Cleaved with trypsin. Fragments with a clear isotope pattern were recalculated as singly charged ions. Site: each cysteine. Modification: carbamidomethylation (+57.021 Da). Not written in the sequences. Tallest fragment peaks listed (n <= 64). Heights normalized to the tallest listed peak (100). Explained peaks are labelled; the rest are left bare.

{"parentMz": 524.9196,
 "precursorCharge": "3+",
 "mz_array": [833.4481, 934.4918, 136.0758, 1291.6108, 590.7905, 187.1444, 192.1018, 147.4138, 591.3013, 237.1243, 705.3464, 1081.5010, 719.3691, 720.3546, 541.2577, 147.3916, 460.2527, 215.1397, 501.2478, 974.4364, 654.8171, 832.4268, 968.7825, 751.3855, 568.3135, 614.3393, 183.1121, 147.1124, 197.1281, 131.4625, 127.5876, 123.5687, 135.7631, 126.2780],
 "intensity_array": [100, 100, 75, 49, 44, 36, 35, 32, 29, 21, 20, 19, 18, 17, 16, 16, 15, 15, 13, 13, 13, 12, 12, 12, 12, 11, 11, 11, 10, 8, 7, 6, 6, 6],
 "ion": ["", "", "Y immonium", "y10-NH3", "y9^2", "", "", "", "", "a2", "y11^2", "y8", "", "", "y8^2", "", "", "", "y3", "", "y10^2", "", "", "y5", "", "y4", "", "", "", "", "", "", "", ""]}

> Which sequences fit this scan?
1) YTQVDTNHLYYR [99%]

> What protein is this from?
Dual specificity protein phosphatase (LOC113496992, A0A7E5VV49, Trichoplusia ni), residues 102 to 113.